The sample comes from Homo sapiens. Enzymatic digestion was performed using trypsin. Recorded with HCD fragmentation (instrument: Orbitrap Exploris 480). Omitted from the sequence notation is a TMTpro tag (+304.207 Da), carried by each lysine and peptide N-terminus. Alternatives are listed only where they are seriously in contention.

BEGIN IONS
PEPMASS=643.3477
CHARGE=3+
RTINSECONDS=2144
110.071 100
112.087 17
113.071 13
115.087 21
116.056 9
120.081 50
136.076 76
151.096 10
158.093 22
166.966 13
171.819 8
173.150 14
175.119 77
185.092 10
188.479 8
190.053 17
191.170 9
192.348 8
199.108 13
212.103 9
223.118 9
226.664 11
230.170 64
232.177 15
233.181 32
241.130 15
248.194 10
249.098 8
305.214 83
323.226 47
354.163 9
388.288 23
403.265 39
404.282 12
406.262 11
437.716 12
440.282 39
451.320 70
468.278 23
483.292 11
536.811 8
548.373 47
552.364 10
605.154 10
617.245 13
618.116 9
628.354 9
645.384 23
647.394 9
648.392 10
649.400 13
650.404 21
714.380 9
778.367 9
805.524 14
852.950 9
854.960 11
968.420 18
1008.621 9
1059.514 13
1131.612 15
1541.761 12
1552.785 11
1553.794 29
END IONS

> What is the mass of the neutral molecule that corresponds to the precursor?
It is 1927.021 Da, since (m/z − 1.00728) × 3 gives that value.

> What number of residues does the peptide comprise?
10 residues in total.

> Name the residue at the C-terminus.
K = lysine.

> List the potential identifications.
YM[+15.9949]YVMDTRPK, probability 85%; YMYVM[+15.9949]DTRPK, probability 10%

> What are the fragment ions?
{"y1": 451.320, "y2": 548.373, "y4": 805.524, "y4++": 403.265, "b1": 468.278, "b3-CH4SO": 714.380, "b6-CH4SO": 1059.514, "a1": 440.282, "imm. R-NH3": 112.087, "imm. Y": 136.076, "tag ion": 305.214}

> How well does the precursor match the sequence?
Compared with the calculated m/z (643.3470), the error amounts to +1.0 ppm.

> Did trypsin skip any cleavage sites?
No site was missed.